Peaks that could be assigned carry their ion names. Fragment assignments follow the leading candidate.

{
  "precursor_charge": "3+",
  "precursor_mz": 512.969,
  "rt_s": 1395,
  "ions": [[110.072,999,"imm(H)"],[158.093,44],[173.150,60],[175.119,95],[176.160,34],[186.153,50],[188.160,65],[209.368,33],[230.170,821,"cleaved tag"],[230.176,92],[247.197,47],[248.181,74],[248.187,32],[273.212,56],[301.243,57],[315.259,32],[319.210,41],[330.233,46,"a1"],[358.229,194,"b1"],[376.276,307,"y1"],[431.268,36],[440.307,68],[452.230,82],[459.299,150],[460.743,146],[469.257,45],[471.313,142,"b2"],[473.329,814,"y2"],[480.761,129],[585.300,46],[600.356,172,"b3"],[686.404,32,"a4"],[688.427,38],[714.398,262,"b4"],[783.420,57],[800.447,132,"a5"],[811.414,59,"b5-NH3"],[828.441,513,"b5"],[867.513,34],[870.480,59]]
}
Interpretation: (tmt)-QLENNHVPK(tmt) - 0.99
Bonds covered: 7 of 8
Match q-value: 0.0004
Source protein: Oxidoreductase NAD-binding domain-containing protein 1 (OXNAD1, Q96HP4)
Precursor neutral mass: 1535.885 Da
Order taken from the database: H6-V7

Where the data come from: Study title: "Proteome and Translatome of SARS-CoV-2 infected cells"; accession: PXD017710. The sample derives from Homo sapiens. Proteins were proteolysed with trypsin. Setup: Q Exactive HF, HCD.